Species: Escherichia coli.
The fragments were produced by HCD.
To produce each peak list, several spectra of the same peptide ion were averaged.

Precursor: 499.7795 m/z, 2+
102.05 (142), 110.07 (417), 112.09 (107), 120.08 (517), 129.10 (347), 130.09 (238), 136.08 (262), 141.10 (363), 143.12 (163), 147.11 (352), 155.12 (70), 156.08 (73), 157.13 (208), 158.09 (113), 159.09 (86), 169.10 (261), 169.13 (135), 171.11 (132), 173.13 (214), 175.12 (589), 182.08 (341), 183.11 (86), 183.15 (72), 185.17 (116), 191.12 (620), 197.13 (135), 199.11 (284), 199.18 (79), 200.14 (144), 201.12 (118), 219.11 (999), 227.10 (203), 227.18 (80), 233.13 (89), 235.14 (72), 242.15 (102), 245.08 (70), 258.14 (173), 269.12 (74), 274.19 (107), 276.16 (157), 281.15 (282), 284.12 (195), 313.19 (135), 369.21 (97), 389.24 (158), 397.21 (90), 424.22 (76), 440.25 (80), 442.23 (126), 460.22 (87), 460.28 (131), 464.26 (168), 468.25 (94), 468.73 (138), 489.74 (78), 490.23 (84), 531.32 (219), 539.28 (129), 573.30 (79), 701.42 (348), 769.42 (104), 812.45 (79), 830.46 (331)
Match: APEGIAALEK
P(correct): 0.99
Also possible: none close
PTMs: none
Chemical formula: C44H75N11O15
Calculated monoisotopic mass: 997.5444 Da
Intensity explained: 35%
Source protein: Uracil phosphoribosyltransferase (upp, P0A8F0)
Residues whose order the peaks leave open: G4-I5
Ion assignments:
147.11,y1
276.16,y2
389.24,y3
460.28,y4
531.32,y5
701.42,y7
830.46,y8
464.26,y9++
169.10,b2
468.25,b5
539.28,b6
129.10,y1-H2O
130.09,y1-NH3
258.14,y2-H2O
812.45,y8-H2O
141.10,a2
440.25,a5
242.15,int. GIA
284.12,int. PEG
313.19,int. GIAA
397.21,int. PEGI
102.05,imm. E